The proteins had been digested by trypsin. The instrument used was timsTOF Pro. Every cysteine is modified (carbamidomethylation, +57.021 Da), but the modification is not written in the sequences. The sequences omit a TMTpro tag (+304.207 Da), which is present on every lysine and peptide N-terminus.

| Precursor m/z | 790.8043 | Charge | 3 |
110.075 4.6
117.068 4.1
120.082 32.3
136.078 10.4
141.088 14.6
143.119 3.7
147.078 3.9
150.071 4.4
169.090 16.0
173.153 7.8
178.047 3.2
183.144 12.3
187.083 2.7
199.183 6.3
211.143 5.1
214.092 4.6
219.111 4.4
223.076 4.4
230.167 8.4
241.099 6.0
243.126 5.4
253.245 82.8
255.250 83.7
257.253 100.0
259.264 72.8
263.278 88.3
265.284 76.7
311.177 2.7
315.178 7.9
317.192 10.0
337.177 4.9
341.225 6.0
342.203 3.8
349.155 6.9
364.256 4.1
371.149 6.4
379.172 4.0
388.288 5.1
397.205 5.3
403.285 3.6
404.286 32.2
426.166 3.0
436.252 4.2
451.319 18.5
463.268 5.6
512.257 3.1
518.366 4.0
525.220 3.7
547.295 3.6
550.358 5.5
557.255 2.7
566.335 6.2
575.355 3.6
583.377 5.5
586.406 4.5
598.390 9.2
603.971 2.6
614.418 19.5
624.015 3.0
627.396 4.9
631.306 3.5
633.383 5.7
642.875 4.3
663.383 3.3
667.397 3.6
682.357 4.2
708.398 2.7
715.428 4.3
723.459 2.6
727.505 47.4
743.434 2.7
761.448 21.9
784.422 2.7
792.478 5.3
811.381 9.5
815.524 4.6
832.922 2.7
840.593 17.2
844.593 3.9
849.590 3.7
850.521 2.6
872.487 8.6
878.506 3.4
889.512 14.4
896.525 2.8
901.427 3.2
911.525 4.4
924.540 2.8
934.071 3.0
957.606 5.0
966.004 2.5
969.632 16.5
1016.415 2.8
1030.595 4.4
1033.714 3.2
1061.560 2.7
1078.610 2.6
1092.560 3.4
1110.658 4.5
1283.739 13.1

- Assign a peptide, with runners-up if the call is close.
  VPLLLEEQGVVQYFK
Est. probability: 99%

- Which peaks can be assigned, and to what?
    120.082 F immonium
  136.078 Y immonium
  404.286 b1
  451.319 y1
  598.390 y2
  614.418 b3
  727.505 b4
  761.448 y3
  840.593 b5
  872.487 y4-17
  889.512 y4
  969.632 b6
  1283.739 b9

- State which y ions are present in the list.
  y1, y2, y3 and y4.

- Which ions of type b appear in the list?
  b1, b3, b4, b5, b6 and b9.